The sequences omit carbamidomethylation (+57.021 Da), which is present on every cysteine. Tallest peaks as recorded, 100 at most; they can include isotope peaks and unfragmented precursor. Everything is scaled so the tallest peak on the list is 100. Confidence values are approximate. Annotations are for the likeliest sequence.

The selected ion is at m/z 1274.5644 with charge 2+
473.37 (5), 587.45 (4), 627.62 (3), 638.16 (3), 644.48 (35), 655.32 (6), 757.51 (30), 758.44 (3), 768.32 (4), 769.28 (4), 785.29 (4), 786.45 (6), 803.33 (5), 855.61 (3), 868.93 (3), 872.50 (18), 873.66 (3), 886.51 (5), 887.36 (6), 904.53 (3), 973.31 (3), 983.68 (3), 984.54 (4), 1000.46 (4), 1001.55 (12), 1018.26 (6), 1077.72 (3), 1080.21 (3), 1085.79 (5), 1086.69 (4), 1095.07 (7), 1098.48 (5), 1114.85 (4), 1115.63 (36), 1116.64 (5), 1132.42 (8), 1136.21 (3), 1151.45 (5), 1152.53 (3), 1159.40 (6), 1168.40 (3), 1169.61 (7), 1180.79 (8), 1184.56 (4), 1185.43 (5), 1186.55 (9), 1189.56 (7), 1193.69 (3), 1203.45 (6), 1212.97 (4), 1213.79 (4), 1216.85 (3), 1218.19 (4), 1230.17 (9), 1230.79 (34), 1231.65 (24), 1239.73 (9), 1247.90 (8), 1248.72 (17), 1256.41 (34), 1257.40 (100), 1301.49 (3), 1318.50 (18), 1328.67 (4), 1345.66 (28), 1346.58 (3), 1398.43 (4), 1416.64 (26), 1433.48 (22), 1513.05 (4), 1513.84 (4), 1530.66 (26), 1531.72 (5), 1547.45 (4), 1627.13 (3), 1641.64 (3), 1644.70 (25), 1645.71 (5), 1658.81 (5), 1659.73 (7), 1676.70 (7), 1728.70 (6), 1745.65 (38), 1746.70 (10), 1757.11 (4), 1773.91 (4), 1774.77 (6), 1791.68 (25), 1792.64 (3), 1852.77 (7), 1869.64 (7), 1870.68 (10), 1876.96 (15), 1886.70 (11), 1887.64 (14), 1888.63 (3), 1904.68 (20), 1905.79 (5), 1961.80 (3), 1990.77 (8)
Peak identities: y4 = 473.37, y5 +N = 587.45, y6 +G = 644.48, y7 +I = 757.51, y8 +D = 872.50, y9 +E = 1001.55, y10 +N = 1115.63, y11 +D = 1230.79, y12 +D = 1345.66, y13 +A = 1416.64, y14 +N = 1530.66, y15 +N = 1644.70, y16 +T = 1745.65, y17 +M = 1876.96, y18 +N = 1990.77, y22++ = 1189.56, y23++ +G = 1218.19, b8 = 803.33, b9 +T = 904.53, b11 +NN = 1132.42, b12 +A = 1203.45, b13 +D = 1318.50, b14 +D = 1433.48, b16 +NE = 1676.70, b17 +D = 1791.68, b18 +I = 1904.68, b19 +G = 1961.80, y9-NH3 = 984.54, y10-NH3 = 1098.48, y12-NH3 = 1328.67, y16-NH3 = 1728.70, b7-NH3 = 655.32, b8-H2O = 785.29, b8-NH3 = 786.45, b9-H2O = 886.51, b9-NH3 = 887.36, b10-H2O = 1000.46, b12-H2O = 1185.43, b12-NH3 = 1186.55, b13-NH3 = 1301.49, b16-NH3 = 1659.73, b17-NH3 = 1774.77, b18-H2O = 1886.70, b18-NH3 = 1887.64, y7 isotope = 758.44, y8 isotope = 873.66, y10 isotope = 1116.64, y11 isotope = 1231.65, y12 isotope = 1346.58, y14 isotope = 1531.72, y15 isotope = 1645.71, y16 isotope = 1746.70, b17 isotope = 1792.64, b18-NH3 isotope = 1888.63, b18 isotope = 1905.79
Suggested sequence: LGGSENNMTNNADDNEDIGNLVNK (0.99)
Chemical formula: C100H162N32O44S; Error: -0.0 ppm; Bond coverage: 17 of 23; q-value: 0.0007; From protein: Pre-rRNA-processing protein ESF1 (ESF1, Q06344); Protein's organism: Saccharomyces cerevisiae; Precursor neutral mass: 2547.114 Da; Residues the ladder does not order: G3-N6, L21-K24

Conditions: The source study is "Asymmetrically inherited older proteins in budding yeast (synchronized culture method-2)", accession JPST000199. Sample source (organism): Saccharomyces cerevisiae. The study seeks yeast proteins whose older copies are preferentially retained by mother cells at division, which may contribute to replicative aging. Virgin G1 cells were grown through one synchronized cycle while newly synthesized proteins were labelled with stable-isotope amino acids; mother and daughter cells were then separated and their proteomes analysed in three datasets, each fractionated. Experimental condition: run type: fraction series; material: daughter cells; time: one synchronized cell cycle from virgin G1 cells; fraction: 1. Protein digestion was performed with trypsin. Instrument: LTQ Orbitrap. The fragment scans are low resolution (about ±0.5 m/z).